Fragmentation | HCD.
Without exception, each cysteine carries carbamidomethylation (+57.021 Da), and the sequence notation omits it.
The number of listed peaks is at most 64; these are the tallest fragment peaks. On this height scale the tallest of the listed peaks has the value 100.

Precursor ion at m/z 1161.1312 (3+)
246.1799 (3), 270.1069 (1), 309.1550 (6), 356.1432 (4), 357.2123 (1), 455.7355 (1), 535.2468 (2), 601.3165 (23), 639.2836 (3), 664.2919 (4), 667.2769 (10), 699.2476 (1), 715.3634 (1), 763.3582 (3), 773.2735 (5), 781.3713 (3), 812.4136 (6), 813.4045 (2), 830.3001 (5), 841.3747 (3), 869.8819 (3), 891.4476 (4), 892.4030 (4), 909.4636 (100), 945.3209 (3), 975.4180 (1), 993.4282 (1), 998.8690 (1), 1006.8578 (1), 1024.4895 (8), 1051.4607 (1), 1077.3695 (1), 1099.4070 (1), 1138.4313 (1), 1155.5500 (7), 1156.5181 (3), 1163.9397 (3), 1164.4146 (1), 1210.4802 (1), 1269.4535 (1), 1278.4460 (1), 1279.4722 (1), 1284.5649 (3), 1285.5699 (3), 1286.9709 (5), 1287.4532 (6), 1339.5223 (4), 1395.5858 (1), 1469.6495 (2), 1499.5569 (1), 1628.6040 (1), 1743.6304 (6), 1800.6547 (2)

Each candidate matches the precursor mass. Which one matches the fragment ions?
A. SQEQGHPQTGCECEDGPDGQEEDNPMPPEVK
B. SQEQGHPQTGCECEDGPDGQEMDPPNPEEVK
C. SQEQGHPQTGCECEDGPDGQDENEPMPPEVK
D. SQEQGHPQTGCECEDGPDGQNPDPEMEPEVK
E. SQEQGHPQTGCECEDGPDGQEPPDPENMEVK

Selected: B, SQEQGHPQTGCECEDGPDGQEMDPPNPEEVK.

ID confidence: almost certain
Peak annotations: 909.4636 [y8], 601.3165 [y5], 667.2769 [b6], 1024.4895 [y9], 1155.5500 [y10], 309.1550 [internal-PPN], 812.4136 [y7], 1743.6304 [b15], 1286.9709 [b23^2+], 664.2919 [internal-PPNPEE], 1339.5223 [b12], 356.1432 [internal-PEE], 892.4030 [b8], 891.4476 [y8-H2O], 1285.5699 [y11 iso1], 869.8819 [y16^2+], 841.3747 [y15^2+], 1284.5649 [y11], 1163.9397 [b21^2+], 246.1799 [y2], 639.2836 [a6], 1469.6495 [y13], 535.2468 [internal-PPNPE], 1800.6547 [b16], 1006.8578 [b18^2+], 270.1069 [internal-DGP], 1278.4460 [b23-NH3^2+], 993.4282 [b9], 1210.4802 [b11], 1499.5569 [b13], 1628.6040 [b14], 357.2123 [y3-H2O], 715.3634 [y6], 1099.4070 [b20^2+], 975.4180 [b9-H2O], 1395.5858 [y12-NH3]